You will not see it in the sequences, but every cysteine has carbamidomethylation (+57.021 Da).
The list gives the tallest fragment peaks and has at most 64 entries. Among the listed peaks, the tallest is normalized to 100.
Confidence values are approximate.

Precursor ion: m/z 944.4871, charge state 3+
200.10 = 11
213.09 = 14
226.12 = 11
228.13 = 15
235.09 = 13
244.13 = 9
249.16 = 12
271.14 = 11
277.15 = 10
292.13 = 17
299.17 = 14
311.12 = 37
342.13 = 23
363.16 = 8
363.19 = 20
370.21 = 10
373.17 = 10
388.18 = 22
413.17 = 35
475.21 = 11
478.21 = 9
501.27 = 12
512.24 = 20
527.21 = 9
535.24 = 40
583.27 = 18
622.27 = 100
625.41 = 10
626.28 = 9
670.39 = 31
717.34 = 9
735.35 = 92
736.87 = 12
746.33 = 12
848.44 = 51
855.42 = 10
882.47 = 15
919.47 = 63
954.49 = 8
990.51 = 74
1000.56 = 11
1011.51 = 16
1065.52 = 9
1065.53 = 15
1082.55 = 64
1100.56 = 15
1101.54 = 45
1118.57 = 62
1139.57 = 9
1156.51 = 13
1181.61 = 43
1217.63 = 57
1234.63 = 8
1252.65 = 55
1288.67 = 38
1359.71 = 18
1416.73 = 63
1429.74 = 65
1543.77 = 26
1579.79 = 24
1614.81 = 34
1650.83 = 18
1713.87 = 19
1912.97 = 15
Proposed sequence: LNKSINPDEAVAYGAAVQAAILSGDKSE - secure
Mass error: +1.6 ppm
Explained intensity: 84%
Backbone bonds with an ion: 21 of 27
Protein match: Heat shock cognate 71 kDa protein (HSPA8, P11142)
Species: Homo sapiens
Order taken from the database: L1-N2, K3-N6, P7-D8, S27-E28
Peak assignments: int QA (200.10) | int PD (213.09) | b(2) (228.13) | y(2) (235.09) | int DK (244.13) | int QAA (271.14) | int AYG (292.13) | int AVQ (299.17) | int PDE (342.13) | int AYGA (363.16) | y(3) (363.19) | int AAVQ (370.21) | int LSGD (373.17) | int SGDK (388.18) | int PDEA (413.17) | y(4) (478.21) | int PDEAV (512.24) | y(5) (535.24) | int PDEAVA (583.27) | y(6) (622.27) | b(6) (670.39) | y(7)-H2O (717.34) | y(7) (735.35) | b(14)++ (736.87) | y(8) (848.44) | b(8) (882.47) | y(9) (919.47) | y(10) (990.51) | b(9) (1011.51) | b(10)-NH3 (1065.52) | b(10) (1082.55) | y(11)-H2O (1100.56) | y(11)-NH3 (1101.54) | y(11) (1118.57) | b(11) (1181.61) | y(12) (1217.63) | b(12)-H2O (1234.63) | b(12) (1252.65) | y(13) (1288.67) | y(14) (1359.71) | y(15) (1416.73) | b(15) (1543.77) | y(16) (1579.79) | b(16) (1614.81) | y(17) (1650.83) | b(17) (1713.87) | b(19) (1912.97)

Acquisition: In terms of species, the sample is from Homo sapiens. The peptides come from proteins digested with Glu-C. MS/MS acquired on Q Exactive. Fragment m/z values are singly charged equivalents where a charge could be assigned, and as recorded otherwise.